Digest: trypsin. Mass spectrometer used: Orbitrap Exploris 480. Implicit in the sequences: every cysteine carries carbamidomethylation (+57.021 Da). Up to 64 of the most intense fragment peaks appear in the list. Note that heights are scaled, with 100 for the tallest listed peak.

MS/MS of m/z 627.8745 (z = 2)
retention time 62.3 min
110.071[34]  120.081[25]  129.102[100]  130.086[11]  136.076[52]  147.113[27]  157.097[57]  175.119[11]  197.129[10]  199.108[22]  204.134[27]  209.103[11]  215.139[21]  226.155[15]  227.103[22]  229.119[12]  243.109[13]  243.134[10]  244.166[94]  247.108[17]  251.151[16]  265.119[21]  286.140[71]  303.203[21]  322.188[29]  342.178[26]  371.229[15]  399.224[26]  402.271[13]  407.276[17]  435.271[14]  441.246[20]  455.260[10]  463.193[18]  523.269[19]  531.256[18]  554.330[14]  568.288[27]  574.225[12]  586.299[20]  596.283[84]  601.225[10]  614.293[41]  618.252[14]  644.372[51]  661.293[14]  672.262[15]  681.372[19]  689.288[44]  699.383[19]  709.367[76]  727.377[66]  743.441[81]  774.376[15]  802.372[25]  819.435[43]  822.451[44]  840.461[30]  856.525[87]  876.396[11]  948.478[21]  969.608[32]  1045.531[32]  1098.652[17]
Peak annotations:
ion	m/z
y1	147.113
y2	204.134
y3	303.203
y4	402.271
y6	644.372
y7	743.441
y8	856.525
y9	969.608
y10	1098.652
b2	157.097
b3	286.140
b4	399.224
y1-NH3	130.086
a2	129.102
a4	371.229
internal-VNQ	342.178
internal-VNQV	441.246
internal-LVNQ	455.260
Candidate: GVEILVNQVVGK
Confidence: near certain, 99%
Next best: n/a
Molecular formula: C56H99N15O17
Calculated monoisotopic mass: 1253.7343 Da
Neutral mass: 1253.734 Da
Order taken from the database: G1-V2, N7-Q8